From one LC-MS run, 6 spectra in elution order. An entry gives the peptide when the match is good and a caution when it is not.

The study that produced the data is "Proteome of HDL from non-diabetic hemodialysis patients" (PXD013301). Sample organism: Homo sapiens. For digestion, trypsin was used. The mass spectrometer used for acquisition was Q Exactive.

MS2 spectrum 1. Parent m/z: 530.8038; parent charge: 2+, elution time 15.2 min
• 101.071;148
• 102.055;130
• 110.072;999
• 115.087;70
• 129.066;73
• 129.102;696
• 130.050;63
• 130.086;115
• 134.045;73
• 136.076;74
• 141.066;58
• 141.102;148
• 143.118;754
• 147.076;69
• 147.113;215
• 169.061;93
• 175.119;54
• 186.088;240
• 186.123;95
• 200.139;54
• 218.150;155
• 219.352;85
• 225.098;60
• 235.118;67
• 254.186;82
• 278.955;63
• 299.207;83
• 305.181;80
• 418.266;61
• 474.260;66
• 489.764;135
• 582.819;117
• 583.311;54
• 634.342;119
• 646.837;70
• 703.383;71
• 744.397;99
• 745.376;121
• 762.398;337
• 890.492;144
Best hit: (+57.02)-IKQSELSAK, probability 60%; alternatively IK(+57.02)QSELSAK, probability 15%
Ion assignments for the first candidate:
- 101.07: Q immonium
- 102.06: E immonium
- 129.10: y1-H2O
- 130.09: y1-NH3
- 143.12: a1
- 147.11: y1
- 200.14: y2-H2O
- 218.15: y2
- 299.21: b2
- 305.18: y3
- 418.27: y4
- 634.34: y6
- 745.38: y7-NH3
- 762.40: y7
- 890.49: y8

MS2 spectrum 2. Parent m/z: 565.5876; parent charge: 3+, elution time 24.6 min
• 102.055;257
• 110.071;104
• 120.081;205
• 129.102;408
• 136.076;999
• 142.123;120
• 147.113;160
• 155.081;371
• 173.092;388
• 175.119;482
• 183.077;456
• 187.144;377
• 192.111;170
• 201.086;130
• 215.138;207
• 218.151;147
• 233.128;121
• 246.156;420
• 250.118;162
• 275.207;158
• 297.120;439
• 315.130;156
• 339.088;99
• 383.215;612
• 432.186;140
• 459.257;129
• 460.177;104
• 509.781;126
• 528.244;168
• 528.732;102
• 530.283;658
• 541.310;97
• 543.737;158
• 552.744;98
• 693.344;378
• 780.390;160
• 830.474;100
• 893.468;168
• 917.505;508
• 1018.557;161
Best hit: EANYIGSDKYFHAR + an aluminium ion in place of three protons (+23.958 Da) (site open), probability 90%
Ion assignments:
- 102.06: a1
- 110.07: H immonium
- 120.08: F immonium
- 136.08: Y immonium
- 173.09: a2
- 175.12: y1
- 183.08: b2-H2O
- 192.11: y3²⁺
- 201.09: b2
- 246.16: y2
- 297.12: b3-H2O
- 315.13: b3
- 383.22: y3
- 460.18: b4-H2O
- 530.28: y4
- 543.74: y9-H2O²⁺
- 552.74: y9²⁺
- 693.34: y5

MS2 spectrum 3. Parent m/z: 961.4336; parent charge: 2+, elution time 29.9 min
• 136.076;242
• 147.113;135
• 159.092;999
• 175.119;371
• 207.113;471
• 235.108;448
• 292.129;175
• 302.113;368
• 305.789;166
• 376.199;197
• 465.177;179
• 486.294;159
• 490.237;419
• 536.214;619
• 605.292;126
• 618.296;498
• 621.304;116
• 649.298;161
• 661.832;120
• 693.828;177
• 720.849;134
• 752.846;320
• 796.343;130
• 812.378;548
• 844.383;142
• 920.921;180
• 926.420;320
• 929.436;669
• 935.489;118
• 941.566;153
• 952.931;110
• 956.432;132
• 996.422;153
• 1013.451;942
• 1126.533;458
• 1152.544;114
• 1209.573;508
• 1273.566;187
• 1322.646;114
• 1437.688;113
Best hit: AYWDIM(+15.99)ISNH(+57.02)QNSNR, probability 90%
Ion assignments:
- 136.08: Y immonium
- 159.09: W immonium
- 175.12: y1
- 207.11: a2
- 235.11: b2
- 302.11: internal WD
- 465.18: internal YWD
- 490.24: y4
- 536.21: b4
- 618.30: y5
- 621.30: a5
- 649.30: b5
- 661.83: y11-CH4SO²⁺
- 693.83: y11²⁺
- 812.38: y6
- 844.38: y13²⁺
- 926.42: y7
- 929.44: p-CH4SO²⁺
- 996.42: y8-NH3
- 1013.45: y8
- 1126.53: y9
- 1209.57: y10-CH4SO
- 1273.57: y10
- 1437.69: y12-CH4SO

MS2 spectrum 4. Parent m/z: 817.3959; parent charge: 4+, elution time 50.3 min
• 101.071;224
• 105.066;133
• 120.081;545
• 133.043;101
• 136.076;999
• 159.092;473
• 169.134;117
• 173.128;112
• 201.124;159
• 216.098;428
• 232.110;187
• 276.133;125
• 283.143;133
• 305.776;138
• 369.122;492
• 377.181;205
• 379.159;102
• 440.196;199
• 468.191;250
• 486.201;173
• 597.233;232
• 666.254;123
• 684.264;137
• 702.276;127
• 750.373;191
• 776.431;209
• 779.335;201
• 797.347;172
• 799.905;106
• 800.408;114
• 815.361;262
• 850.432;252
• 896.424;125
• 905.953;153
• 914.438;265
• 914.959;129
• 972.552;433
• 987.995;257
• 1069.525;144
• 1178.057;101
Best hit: EPC(+57.02)VESLVSQYFQTVTDYGKDLM(+15.99)EK(+57.02)VK, probability 10%; alternatively EPC(+57.02)VESLVSQYFQTVTDYGK(+57.02)DLM(+15.99)EKVK, probability 10%; alternatively EPC(+57.02)VESLVSQYFQTVTDYGKDLM(+15.99)E(+57.02)KVK, probability 5%; alternatively EPC(+57.02)VESLVSQYFQTVTDYGKD(+57.02)LM(+15.99)EKVK, probability 5%
Ion assignments for the first candidate:
- 101.07: Q immonium
- 120.08: F immonium
- 133.04: C(cam) immonium
- 136.08: Y immonium
- 173.13: internal SL-CO
- 201.12: internal SL
- 216.10: internal SQ
- 276.13: internal FQ
- 369.12: b3-H2O
- 377.18: internal FQT
- 379.16: internal SQY
- 468.19: b4-H2O
- 486.20: b4
- 597.23: b5-H2O
- 684.26: b6-H2O
- 702.28: b6
- 750.37: y12²⁺
- 797.35: b7-H2O
- 799.91: y13²⁺
- 800.41: y13²⁺ 13C
- 815.36: b7
- 850.43: y14²⁺
- 896.42: b8-H2O
- 905.95: y15-NH3²⁺
- 988.00: y16²⁺
- 1069.53: y17²⁺

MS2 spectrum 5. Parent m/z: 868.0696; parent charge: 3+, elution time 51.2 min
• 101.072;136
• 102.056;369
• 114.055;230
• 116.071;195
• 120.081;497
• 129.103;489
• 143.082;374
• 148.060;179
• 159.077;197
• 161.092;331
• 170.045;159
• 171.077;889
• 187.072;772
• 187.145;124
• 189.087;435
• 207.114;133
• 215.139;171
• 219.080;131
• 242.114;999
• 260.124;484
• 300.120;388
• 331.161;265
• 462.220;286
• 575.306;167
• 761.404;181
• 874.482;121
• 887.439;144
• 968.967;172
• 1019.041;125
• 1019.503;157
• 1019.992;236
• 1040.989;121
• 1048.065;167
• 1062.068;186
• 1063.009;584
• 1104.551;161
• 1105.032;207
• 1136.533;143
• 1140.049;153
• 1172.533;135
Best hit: STAAM(+15.99)STYTGIFTDQVLSVLKGEE + a calcium ion in place of two protons (+37.947 Da) (site open), probability 90%
Ion assignments:
- 101.07: Q immonium
- 102.06: E immonium
- 120.08: F immonium
- 143.08: internal AA
- 148.06: y1
- 159.08: internal TG
- 161.09: a2
- 171.08: b2-H2O
- 187.07: internal GE
- 189.09: b2
- 219.08: internal AM(+15.99)
- 242.11: b3-H2O
- 260.12: b3
- 331.16: b4
- 462.22: y4
- 575.31: y5
- 761.40: y7
- 874.48: y8
- 887.44: y16²⁺
- 968.97: y17²⁺
- 1019.50: y18²⁺
- 1063.01: y19²⁺
- 1136.53: y20²⁺

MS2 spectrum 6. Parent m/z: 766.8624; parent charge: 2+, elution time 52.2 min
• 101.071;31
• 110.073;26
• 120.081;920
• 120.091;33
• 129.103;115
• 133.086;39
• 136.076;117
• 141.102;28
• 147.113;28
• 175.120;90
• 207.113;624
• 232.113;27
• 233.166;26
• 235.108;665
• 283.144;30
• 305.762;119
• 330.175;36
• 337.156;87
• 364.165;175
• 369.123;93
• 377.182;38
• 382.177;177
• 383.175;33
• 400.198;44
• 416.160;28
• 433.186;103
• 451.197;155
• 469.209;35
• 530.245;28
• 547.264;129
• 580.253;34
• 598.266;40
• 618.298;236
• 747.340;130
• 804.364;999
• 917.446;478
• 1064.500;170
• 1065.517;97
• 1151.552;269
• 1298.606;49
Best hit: SFFSFLGEAFD(-18.01)GAR, probability 85%
Ion assignments:
- 120.08: F immonium
- 175.12: y1
- 207.11: a2
- 235.11: b2
- 364.17: b3-H2O
- 382.18: b3
- 383.18: y4-NH3
- 400.20: y4
- 451.20: b4-H2O
- 469.21: b4
- 530.25: y5-NH3
- 547.26: y5
- 598.27: b5-H2O
- 618.30: y6
- 747.34: y7
- 804.36: y8
- 917.45: y9
- 1064.50: y10
- 1151.55: y11
- 1298.61: y12